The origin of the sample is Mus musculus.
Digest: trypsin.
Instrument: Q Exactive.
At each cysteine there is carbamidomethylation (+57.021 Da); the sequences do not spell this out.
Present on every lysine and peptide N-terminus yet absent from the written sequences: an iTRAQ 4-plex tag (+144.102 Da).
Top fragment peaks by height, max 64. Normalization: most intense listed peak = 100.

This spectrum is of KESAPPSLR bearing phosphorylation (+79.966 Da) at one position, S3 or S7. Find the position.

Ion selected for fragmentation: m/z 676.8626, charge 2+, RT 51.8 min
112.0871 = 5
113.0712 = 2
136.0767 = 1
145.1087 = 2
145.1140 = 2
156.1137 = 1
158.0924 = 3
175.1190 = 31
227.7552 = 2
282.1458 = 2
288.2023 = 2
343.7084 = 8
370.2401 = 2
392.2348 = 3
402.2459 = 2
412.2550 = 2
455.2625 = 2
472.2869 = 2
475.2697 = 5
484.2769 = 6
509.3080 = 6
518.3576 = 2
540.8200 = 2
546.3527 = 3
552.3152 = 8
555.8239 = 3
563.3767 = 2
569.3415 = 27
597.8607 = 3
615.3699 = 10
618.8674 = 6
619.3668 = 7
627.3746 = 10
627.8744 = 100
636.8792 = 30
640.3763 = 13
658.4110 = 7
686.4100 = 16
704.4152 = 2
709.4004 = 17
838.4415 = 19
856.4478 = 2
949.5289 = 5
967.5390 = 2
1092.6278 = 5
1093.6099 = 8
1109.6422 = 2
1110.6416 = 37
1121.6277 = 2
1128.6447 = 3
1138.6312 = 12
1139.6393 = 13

The site turns out to be S3: KES[+79.9663]APPSLR. Localization to S3 is in line with y4 at 472.2869, y5 at 569.3415 and y6 at 640.3763; localization to S7 is not.

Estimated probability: 0.99
Fragment ions:
  627.8744 precursor-H3PO4²⁺
  175.1190 y1
  569.3415 y5
  838.4415 y8-H3PO4
  709.4004 y7-H3PO4
  686.4100 b4-H3PO4
  640.3763 y6
  615.3699 b3-H3PO4
  343.7084 b4-H3PO4²⁺
  552.3152 y5-NH3
  484.2769 b7-H3PO4²⁺
  112.0871 Imm-R-NH3
  546.3527 b2
  158.0924 y1-NH3
  392.2348 b5-H3PO4²⁺
  145.1087 intact tag
  455.2625 y4-NH3
  518.3576 a2
  472.2869 y4
  282.1458 int. PPS
  967.5390 b7-H3PO4
  288.2023 y2
  540.8200 b8-H3PO4²⁺